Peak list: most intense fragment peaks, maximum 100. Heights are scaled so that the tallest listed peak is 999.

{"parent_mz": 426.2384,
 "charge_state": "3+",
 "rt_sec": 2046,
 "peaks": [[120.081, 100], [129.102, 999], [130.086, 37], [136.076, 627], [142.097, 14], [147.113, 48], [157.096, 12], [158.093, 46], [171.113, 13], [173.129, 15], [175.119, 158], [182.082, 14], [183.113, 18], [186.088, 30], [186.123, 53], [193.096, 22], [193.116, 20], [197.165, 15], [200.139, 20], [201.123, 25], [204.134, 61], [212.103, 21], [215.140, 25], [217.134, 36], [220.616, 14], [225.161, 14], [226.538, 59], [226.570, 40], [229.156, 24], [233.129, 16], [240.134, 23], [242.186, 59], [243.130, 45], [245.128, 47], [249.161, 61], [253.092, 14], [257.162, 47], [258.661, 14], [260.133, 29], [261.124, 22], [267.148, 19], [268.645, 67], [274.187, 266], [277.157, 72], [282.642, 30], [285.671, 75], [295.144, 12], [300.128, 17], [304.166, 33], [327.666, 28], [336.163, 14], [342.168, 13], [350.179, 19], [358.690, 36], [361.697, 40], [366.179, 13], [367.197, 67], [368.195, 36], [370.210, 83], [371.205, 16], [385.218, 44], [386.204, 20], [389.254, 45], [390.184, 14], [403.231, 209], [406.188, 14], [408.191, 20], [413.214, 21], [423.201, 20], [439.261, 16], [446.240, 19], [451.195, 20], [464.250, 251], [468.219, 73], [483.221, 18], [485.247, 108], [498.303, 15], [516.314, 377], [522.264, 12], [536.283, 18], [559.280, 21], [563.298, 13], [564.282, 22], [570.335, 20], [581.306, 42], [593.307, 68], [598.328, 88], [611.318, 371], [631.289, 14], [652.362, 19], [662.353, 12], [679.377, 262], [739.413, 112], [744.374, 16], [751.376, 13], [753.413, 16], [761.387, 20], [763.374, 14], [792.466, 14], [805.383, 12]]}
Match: GKGQNLYIEVR 99%
Formula: C56H93N17O17
Monoisotopic mass: 1275.6935 Da
Precursor error: -0.1 ppm
Matched intensity: 44%
Source protein: Uncharacterized protein (Ferpe_1343, H9UD27)
Taxon: Fervidobacterium pennivorans
Neutral mass: 1275.693 Da
Specificity: one end was not made by the enzyme
Order not shown by the fragments: G1-K2, G3-Q4
Marked peaks:
136.08: imm(Y)
158.09: y1-NH3
175.12: y1
186.09: internal GQ
186.12: b2
193.12: y3-H2O²⁺
243.13: b5²⁺
249.16: internal LY-CO
257.16: y2-NH3
258.66: y4²⁺
274.19: y2
277.16: internal LY
300.13: internal GQN
371.21: b4
385.22: y3-H2O
386.20: y3-NH3
403.23: y3
413.21: internal GQNL
468.22: b5-NH3
485.25: b5
498.30: y4-H2O
516.31: y4
570.34: a6
581.31: b6-NH3
598.33: b6
662.35: y5-NH3
679.38: y5
744.37: b7-NH3
761.39: b7
792.47: y6

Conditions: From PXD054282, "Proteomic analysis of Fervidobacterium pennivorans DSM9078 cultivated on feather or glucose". The sample under study is from Fervidobacterium pennivorans DSM 9078. The sample: strain: DSM 9078; genome: CP003260. Enzymatic digestion was performed using trypsin. The measurements were made on Orbitrap Exploris 480.